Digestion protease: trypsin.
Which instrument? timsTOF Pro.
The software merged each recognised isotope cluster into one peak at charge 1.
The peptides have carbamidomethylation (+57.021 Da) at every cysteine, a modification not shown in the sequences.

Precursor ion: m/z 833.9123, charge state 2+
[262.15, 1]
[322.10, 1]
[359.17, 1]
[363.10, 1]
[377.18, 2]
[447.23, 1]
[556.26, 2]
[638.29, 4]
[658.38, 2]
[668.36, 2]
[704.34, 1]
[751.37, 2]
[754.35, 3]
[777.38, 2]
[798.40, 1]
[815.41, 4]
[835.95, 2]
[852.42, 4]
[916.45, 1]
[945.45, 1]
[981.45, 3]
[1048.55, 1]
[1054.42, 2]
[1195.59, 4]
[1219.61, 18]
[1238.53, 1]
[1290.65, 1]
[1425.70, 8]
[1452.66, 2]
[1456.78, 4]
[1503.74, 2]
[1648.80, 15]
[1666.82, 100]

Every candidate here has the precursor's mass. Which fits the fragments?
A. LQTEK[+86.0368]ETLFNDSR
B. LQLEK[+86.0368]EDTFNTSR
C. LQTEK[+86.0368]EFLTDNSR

Choice A (LQTEK[+86.0368]ETLFNDSR).

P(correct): 90%
Explained peaks:
mz,ion
262.15,y2
359.17,y3-H2O
377.18,y3
638.29,y5
668.36,b5-H2O
704.34,y11-H2O 2+
751.37,y6
777.38,y12 2+
798.40,b6-NH3
815.41,b6
852.42,y7
916.45,b7
981.45,y8
1195.59,y9
1290.65,b10
1425.70,y11
1666.82,parent